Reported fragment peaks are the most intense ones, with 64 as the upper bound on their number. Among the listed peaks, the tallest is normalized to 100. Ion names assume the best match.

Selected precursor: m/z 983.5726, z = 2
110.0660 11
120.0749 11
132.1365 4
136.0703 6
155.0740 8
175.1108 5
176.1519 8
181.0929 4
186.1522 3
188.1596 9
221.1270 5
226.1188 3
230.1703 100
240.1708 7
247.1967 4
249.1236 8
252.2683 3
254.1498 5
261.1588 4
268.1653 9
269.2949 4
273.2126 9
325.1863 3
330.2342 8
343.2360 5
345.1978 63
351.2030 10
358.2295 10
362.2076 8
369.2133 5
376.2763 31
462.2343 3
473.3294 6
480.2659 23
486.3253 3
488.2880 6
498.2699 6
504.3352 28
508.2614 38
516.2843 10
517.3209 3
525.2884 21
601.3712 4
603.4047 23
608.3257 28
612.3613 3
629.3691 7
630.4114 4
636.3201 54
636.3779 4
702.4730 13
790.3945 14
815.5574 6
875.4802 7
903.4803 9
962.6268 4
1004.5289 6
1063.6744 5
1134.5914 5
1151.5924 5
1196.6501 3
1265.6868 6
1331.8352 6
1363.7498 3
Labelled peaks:
ion	m/z
internal TF-CO	221.13
internal QP	226.12
intact tag	230.17
internal TF	249.12
internal FI	261.16
internal PGI	268.17
b1	345.20
internal ITF	362.21
internal PGIT	369.21
y1	376.28
a2	480.27
y2-H2O	486.33
y2	504.34
b2	508.26
internal PGITF	516.28
y3	603.40
a3	608.33
internal PGITFI	629.37
b3	636.32
y4	702.47
b5	790.39
y5	815.56
a6	875.48
b6	903.48
y6	962.63
b7	1004.53
y7	1063.67
b8	1151.59
b10	1363.75
First choice: [TMT6plex]-DYQPGITFIVVQK[TMT6plex] [very strong, 99%]
Intensity explained: 71% | Neutral mass: 1965.131 Da | Order taken from the database: P4-G5

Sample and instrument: The biological material was derived from Homo sapiens. Sample conditions: material: secretome (cell culture supernatant). Digestion: trypsin. The mass spectrometer used for acquisition was Q Exactive.